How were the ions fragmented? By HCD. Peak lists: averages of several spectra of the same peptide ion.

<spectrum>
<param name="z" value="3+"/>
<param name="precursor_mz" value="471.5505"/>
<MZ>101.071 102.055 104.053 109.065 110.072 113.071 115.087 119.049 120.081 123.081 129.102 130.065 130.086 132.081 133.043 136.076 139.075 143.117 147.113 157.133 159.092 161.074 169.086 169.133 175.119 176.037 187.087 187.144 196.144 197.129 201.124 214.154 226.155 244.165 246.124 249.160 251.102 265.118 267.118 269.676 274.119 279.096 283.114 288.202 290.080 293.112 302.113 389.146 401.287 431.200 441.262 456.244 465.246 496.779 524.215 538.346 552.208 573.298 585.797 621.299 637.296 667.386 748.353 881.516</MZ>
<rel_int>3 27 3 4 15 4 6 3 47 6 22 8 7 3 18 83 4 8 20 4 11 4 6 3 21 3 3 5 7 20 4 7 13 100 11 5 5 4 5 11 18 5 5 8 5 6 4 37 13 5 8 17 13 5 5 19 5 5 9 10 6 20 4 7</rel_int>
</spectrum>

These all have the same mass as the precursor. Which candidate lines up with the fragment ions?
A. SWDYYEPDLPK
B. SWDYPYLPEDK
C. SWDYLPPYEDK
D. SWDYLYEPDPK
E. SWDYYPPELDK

Answer D: SWDYLYEPDPK. Totals of matched b and y ions: 5 for A, 4 for B, 5 for C, 7 for D and 4 for E.

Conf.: confident
Marked peaks:
147.113: y(1)
244.165: y(2)
456.244: y(4)
748.353: y(6)
274.119: b(2)
389.146: b(3)
552.208: b(4)
129.102: y(1)-H2O
130.086: y(1)-NH3
226.155: y(2)-H2O
246.124: a(2)
524.215: a(4)
102.055: immonium E
136.076: immonium Y
159.092: immonium W